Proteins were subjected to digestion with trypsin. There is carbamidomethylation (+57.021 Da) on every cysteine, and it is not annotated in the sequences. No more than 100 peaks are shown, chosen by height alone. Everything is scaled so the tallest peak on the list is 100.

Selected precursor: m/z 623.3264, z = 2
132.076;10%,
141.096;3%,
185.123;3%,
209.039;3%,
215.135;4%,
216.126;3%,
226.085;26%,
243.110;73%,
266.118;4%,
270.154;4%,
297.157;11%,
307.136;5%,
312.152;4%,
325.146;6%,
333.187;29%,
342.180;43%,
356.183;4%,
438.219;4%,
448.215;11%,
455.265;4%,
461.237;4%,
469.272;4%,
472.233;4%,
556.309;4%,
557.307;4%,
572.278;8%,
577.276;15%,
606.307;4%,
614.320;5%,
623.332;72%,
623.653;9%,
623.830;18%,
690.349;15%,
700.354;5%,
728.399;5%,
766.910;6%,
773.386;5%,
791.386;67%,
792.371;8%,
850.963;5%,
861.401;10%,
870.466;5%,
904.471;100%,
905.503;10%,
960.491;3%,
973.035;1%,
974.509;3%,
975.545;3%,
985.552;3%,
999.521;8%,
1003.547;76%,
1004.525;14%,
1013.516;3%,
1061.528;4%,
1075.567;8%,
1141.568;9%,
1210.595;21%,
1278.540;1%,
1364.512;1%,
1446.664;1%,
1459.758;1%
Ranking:
- NQVLTLEDWK	secure
Modifications: none | Formula: C56H88N14O18 | Theoretical neutral mass: 1244.6401 Da | Precursor mass error: -1.5 ppm | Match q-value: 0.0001 | Measured neutral mass: 1244.638 Da
Fragment ions:
333.187,y2
448.215,y3
690.349,y5
791.386,y6
904.471,y7
1003.547,y8
243.110,b2
342.180,b3
455.265,b4
556.309,b5
773.386,y6-H2O
985.552,y8-H2O
557.307,y9-H2O²⁺
226.085,b2-NH3
325.146,b3-NH3
614.320,precursor-H2O²⁺
623.332,precursor²⁺
623.830,precursor²⁺ iso1